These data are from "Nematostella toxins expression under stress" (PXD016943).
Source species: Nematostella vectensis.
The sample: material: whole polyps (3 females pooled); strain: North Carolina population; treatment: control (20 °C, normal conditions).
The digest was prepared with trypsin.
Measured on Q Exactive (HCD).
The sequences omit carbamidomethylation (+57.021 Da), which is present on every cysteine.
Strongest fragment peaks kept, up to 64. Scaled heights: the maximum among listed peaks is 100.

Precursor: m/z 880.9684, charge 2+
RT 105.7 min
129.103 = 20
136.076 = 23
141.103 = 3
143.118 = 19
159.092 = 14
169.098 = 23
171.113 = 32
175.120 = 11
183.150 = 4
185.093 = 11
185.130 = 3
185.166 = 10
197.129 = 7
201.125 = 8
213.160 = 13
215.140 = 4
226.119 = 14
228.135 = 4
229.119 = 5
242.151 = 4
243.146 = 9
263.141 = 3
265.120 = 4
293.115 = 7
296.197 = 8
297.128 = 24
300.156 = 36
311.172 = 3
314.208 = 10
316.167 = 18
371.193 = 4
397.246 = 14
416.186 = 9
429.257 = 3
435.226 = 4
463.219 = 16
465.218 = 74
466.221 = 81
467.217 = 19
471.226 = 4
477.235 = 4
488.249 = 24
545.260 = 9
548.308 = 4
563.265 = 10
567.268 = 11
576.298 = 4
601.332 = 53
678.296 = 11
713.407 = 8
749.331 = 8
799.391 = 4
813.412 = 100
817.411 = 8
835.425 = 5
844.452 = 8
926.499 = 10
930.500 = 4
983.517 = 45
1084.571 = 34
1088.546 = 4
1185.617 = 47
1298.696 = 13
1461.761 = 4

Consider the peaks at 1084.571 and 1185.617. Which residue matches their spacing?
The spacing comes out at 101.046. That corresponds to threonine (T), residue mass 101.048.

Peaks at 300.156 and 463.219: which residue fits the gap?
Between the peaks lies a gap of 163.063, matching tyrosine (Y), for which the residue mass is 163.063.

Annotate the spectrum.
{"imm Y": 136.076, "a2+": 143.118, "b2+": 171.113, "y1+": 175.120, "int. PS": 185.093, "int. LT-H2O": 197.129, "int. VE-CO": 201.125, "int. LT": 215.140, "int. VE": 229.119, "int. EY-CO": 265.120, "int. EY": 293.115, "b3+": 300.156, "a4+": 435.226, "b4+": 463.219, "y4-NH3+": 471.226, "y4+": 488.249, "a5+": 548.308, "b5+": 576.298, "y5+": 601.332, "y7+": 813.412, "b8-H2O+": 817.411, "b8+": 835.425, "y8+": 926.499, "b9-H2O+": 930.500, "y9+": 983.517, "y10+": 1084.571, "y11+": 1185.617, "y12+": 1298.696, "y13+": 1461.761}

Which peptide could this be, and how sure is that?
AVEYLTTGIPDLPSER
Confidence in the match: 90%

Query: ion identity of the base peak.
The ion at m/z 813.412 is y7+, corresponding to the last 7 residues (PDLPSER), charge 1+.

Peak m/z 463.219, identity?
You are looking at b4+ at m/z 463.219, which corresponds to the first 4 residues (AVEY), charge 1+.

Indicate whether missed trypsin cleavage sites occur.
No missed cleavages.

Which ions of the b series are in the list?
b2, b3, b4, b5 and b8.